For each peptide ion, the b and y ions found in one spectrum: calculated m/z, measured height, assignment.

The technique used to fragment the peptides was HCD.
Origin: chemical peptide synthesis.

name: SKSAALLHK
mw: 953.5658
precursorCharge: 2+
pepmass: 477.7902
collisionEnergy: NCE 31
mass_to_charge: [147.113, 216.134, 284.172, 303.166, 397.256, 434.274, 558.325, 581.377, 652.414, 671.409, 739.446, 808.468]
rel: [489, 467, 367, 56, 74, 56, 57, 78, 144, 67, 999, 64]
ion: ["y1", "b2", "y2", "b3", "y3", "y8++", "b6", "y5", "y6", "b7", "y7", "b8"]

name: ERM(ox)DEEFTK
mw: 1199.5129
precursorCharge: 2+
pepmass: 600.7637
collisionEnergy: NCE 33
mass_to_charge: [147.113, 248.160, 395.229, 653.314, 677.256, 806.299, 953.367, 1054.415]
rel: [779, 999, 372, 208, 276, 699, 443, 206]
ion: ["y1", "y2", "y3", "y5", "b5", "b6", "b7", "b8"]

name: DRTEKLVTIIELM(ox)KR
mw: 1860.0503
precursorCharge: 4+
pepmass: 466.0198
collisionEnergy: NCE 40
mass_to_charge: [175.119, 225.628, 272.135, 282.170, 303.214, 315.664, 346.692, 372.206, 373.183, 403.234, 421.740, 450.249, 459.776, 471.277, 472.264, 502.226, 510.300, 528.806, 559.834, 563.333, 585.348, 630.321, 692.376, 743.405, 795.468, 805.460, 842.473, 918.544, 943.521, 1019.592]
rel: [813, 38, 177, 95, 289, 19, 67, 399, 108, 267, 121, 322, 100, 28, 115, 589, 97, 144, 33, 387, 20, 999, 555, 243, 23, 478, 87, 81, 31, 41]
ion: ["y1", "y3++", "b2", "y4++", "y2", "b5++", "y5++", "b6++", "b3", "y6++", "b7++", "y3", "y7++", "b12+++", "b8++", "b4", "y8++", "b9++", "y9++", "y4", "b10++", "b5", "y5", "b6", "y13++", "y6", "b7", "y7", "b8", "y8"]

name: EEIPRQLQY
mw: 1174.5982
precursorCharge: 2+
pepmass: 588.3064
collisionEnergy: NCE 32
mass_to_charge: [182.081, 259.092, 310.140, 372.177, 402.722, 625.330, 707.383, 753.389, 804.436, 866.473, 917.520, 994.532, 1046.563]
rel: [171, 517, 23, 23, 21, 21, 69, 67, 999, 127, 157, 79, 15]
ion: ["y1", "b2", "y2", "b3", "y6++", "b5", "y5", "b6", "y6", "b7", "y7", "b8", "y8"]

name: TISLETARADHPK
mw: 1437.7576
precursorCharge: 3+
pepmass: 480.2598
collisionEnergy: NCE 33
mass_to_charge: [147.113, 215.139, 244.166, 302.171, 381.224, 448.241, 512.762, 567.289, 569.304, 612.820, 669.362, 723.390, 895.474, 1024.517]
rel: [89, 134, 443, 12, 73, 46, 58, 9, 60, 999, 35, 10, 21, 18]
ion: ["y1", "b2", "y2", "b3", "y3", "y8++", "y9++", "y5", "y10++", "y11++", "y12++", "y6", "y8", "y9"]

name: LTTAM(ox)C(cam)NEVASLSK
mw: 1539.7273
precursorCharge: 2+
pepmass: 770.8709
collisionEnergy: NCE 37
mass_to_charge: [147.113, 215.139, 234.145, 316.187, 347.229, 387.224, 434.261, 505.298, 534.259, 577.763, 604.366, 733.409, 847.452, 937.375, 1007.483, 1154.518, 1225.555, 1326.603]
rel: [330, 262, 999, 36, 330, 50, 692, 841, 22, 109, 392, 248, 328, 63, 569, 181, 98, 44]
ion: ["y1", "b2", "y2", "b3", "y3", "b4", "y4", "y5", "b5", "y10++", "y6", "y7", "y8", "b8", "y9", "y10", "y11", "y12"]

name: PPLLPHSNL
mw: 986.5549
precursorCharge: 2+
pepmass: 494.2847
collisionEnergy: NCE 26
mass_to_charge: [132.102, 195.113, 246.145, 308.197, 328.200, 333.177, 371.716, 421.281, 428.737, 445.758, 470.236, 518.334, 567.289, 655.393, 680.373, 742.425, 793.457, 856.468, 890.509]
rel: [41, 48, 119, 59, 195, 118, 292, 257, 629, 999, 63, 65, 460, 356, 157, 138, 135, 28, 559]
ion: ["y1", "b2", "y2", "b3", "b6++", "y3", "b7++", "b4", "b8++", "y8++", "y4", "b5", "y5", "b6", "y6", "b7", "y7", "b8", "y8"]

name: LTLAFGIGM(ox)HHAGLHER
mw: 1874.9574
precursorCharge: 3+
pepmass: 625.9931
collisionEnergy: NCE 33
mass_to_charge: [175.119, 215.139, 304.162, 328.223, 399.260, 410.215, 441.220, 478.744, 552.262, 554.305, 580.773, 611.326, 637.315, 665.825, 682.363, 739.359, 774.878, 819.422, 831.420, 881.944, 956.481, 1160.538]
rel: [523, 999, 53, 63, 66, 151, 231, 180, 152, 133, 490, 511, 251, 880, 719, 778, 772, 647, 393, 150, 305, 136]
ion: ["y1", "b2", "y2", "b3", "b4", "y7++", "y3", "y8++", "y9++", "y4", "y10++", "y5", "y11++", "y12++", "y6", "y13++", "y14++", "y7", "y15++", "y16++", "y8", "y10"]

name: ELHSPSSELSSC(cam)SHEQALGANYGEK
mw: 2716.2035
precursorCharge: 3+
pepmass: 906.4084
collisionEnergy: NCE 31
mass_to_charge: [147.113, 276.155, 333.177, 380.193, 467.225, 496.240, 610.283, 658.815, 681.320, 702.331, 738.342, 825.862, 851.426, 869.378, 922.463, 925.921, 933.900, 1050.521, 1077.474, 1126.000, 1169.516, 1179.564]
rel: [144, 110, 258, 810, 489, 217, 146, 152, 109, 177, 447, 130, 231, 190, 249, 135, 169, 190, 155, 999, 573, 223]
ion: ["y1", "y2", "y3", "b3", "b4", "y4", "y5", "y12++", "y6", "y13++", "y7", "y15++", "y8", "y16++", "y9", "y17++", "b17++", "y10", "y20++", "y21++", "y22++", "y11"]